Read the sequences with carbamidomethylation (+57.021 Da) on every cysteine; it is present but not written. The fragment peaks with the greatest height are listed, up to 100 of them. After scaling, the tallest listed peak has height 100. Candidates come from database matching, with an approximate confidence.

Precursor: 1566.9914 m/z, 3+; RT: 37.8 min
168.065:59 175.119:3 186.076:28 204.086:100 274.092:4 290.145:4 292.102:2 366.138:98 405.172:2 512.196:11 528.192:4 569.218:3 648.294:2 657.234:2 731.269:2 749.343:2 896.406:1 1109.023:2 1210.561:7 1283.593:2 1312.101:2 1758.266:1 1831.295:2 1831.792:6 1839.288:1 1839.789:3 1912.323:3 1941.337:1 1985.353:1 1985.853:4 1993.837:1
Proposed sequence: SLGSGGSVSQLFSNFTGSVDDR plus an N-glycan near 2482 Da; its composition is open, 90%
Peak labels: 168.065: oxonium HexNAc-2H2O; 175.119: y1+; 186.076: oxonium HexNAc-H2O; 204.086: oxonium HexNAc; 274.092: oxonium NeuAc-H2O; 290.145: y2+; 292.102: oxonium NeuAc; 366.138: oxonium HexHexNAc; 405.172: y3+; 528.192: oxonium Hex2HexNAc; 648.294: y6+; 657.234: oxonium HexHexNAcNeuAc; 749.343: y7+; 896.406: y8+; 1109.023: Y0++; 1210.561: Y1++; 1312.101: Y2++

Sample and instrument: Enzyme used for proteolysis: trypsin. Note that fragmentation was by HCD.